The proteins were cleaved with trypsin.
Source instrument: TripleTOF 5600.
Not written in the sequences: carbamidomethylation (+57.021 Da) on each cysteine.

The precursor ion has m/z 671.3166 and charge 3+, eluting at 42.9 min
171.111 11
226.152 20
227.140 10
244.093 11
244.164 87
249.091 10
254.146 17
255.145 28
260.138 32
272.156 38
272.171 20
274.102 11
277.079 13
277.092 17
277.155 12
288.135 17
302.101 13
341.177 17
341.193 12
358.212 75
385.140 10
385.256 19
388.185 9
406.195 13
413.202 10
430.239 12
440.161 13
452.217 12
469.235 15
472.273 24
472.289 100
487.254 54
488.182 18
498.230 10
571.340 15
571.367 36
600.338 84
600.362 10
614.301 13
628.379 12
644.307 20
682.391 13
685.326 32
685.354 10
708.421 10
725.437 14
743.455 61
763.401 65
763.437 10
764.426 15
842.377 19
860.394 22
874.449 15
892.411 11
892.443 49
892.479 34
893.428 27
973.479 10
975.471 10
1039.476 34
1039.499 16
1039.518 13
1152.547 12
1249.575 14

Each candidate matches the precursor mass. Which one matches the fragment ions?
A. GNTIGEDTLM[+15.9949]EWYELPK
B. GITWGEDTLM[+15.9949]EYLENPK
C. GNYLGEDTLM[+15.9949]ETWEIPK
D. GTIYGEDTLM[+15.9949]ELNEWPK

GITWGEDTLM[+15.9949]EYLENPK, option B. Count the b and y ions that match: 1 for A, 13 for B, 1 for C and 3 for D.

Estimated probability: 99%
Assigned peaks: 171.11 (b2) | 227.14 (y2-NH3) | 244.09 (EN internal) | 244.16 (y2) | 254.15 (b3-H2O) | 260.14 (TW-CO internal) | 272.16 (b3) | 277.16 (YL internal) | 288.14 (TW internal) | 302.10 (GED internal) | 341.18 (y3-NH3) | 358.21 (y3) | 406.20 (EYL internal) | 469.24 (y4-H2O) | 487.25 (y4) | 488.18 (WGED internal) | 600.34 (y5) | 644.31 (b6) | 763.40 (y6) | 842.38 (b8-H2O) | 860.39 (b8) | 892.44 (y7) | 973.48 (b9) | 1039.48 (y8) | 1152.55 (y9)